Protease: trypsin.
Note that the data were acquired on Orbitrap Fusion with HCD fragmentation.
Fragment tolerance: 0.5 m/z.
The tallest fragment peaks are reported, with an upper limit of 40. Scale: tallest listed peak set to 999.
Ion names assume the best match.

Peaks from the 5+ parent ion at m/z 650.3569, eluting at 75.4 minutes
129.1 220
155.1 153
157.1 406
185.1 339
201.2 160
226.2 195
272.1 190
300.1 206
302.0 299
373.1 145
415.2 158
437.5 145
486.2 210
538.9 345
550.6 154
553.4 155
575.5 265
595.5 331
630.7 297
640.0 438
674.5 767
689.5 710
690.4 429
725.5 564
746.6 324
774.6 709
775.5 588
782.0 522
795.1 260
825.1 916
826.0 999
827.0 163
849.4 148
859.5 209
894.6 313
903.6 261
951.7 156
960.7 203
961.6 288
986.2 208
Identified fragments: 157.1 y1-H2O+ or b3++, 538.9 y9++, 553.4 y4+, 595.5 y10++ or b6-NH3+, 674.5 y12++, 725.5 b15++, 782.0 b16++, 795.1 y15++, 894.6 b19++
ID: KIADALASAAGHLDDLPGALSALSDLHAHKLR
ID confidence: 0.90
Chemical formula: C142H235N43O44; Calculated mass: 3246.7473 Da; Stretches of unproven order: K1-D15, G18-A19, S21-L23, S24-A28, H29-R32